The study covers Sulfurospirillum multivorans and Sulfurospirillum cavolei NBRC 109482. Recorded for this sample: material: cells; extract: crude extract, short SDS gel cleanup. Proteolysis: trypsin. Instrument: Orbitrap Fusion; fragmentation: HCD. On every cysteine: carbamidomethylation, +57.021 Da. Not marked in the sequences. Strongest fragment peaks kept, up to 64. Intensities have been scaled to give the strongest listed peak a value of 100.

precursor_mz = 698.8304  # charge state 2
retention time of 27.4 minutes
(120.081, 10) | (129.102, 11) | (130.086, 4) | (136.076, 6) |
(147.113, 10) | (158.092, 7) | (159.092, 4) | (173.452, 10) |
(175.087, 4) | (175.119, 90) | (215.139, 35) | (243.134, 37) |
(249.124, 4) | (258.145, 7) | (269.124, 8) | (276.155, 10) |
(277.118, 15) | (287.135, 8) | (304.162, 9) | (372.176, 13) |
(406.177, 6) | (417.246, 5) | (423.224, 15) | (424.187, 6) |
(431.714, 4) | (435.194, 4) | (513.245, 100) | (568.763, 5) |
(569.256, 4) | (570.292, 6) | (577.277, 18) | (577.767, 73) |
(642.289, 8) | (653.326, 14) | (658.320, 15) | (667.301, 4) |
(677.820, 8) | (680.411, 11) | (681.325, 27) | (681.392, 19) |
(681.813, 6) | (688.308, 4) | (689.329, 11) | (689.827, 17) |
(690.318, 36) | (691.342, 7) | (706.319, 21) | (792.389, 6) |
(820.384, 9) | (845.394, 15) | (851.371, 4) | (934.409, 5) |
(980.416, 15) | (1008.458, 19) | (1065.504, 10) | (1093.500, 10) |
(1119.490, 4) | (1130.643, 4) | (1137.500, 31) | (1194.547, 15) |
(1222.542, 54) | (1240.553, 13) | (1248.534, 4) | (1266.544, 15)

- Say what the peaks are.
  175.119 (y1) | 304.162 (y2) | 417.246 (y3) | 577.277 (y4) | 706.319 (y5) | 431.714 (y6^2) | 513.245 (y7^2) | 577.767 (y8^2) | 642.289 (y9^2) | 243.134 (b2) | 372.176 (b3) | 691.342 (b5) | 820.384 (b6) | 980.416 (b7) | 1093.500 (b8) | 1222.542 (b9) | 158.092 (y1-NH3) | 287.135 (y2-NH3) | 688.308 (y5-H2O) | 845.394 (y6-NH3) | 1008.458 (y7-NH3) | 1137.500 (y8-NH3) | 568.763 (y8-H2O^2) | 569.256 (y8-NH3^2) | 1266.544 (y9-NH3) | 215.139 (a2) | 792.389 (a6) | 1065.504 (a8) | 1194.547 (a9) | 689.827 (precursor-H2O^2) | 690.318 (precursor-NH3^2) | 136.076 (imm Y)

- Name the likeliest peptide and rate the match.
  LEEYRECIER (99%)

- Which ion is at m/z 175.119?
  mz=175.119; ion=y1; description=the last residue (R), charge 1+

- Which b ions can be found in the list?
  b2, b3, b5, b6, b7, b8 and b9.

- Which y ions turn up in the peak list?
  y1, y2, y3, y4, y5, y6, y7, y8 and y9.

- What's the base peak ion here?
  What appears at m/z 513.245 is y7^2, namely the last 7 residues (YRECIER), charge 2+.